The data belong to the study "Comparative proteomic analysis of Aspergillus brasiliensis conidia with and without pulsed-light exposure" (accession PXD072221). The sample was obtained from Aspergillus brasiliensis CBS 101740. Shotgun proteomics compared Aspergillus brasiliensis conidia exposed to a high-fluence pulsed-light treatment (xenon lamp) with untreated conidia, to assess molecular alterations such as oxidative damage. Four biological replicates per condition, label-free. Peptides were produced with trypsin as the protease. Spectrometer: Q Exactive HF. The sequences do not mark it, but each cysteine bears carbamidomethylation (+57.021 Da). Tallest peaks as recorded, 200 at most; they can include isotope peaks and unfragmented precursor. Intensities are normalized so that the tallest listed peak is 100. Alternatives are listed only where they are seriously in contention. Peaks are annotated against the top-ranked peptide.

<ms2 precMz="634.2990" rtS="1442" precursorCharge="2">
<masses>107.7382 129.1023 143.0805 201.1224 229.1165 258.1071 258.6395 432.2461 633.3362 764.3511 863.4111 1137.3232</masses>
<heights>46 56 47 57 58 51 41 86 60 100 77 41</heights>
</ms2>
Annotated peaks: 764.3511 [y8]; 863.4111 [y9]; 143.0805 [b2]; 258.1071 [b3]
Potential peptides: {"AADFVSAGSGETR": "good"}
Modifications: none
Chemical formula: C52H82N16O21
Calculated mass: 1266.5840 Da
Error: -0.5 ppm
Intensity explained: 38%
Backbone bonds with an ion: 4 of 12
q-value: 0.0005
Neutral mass: 1266.583 Da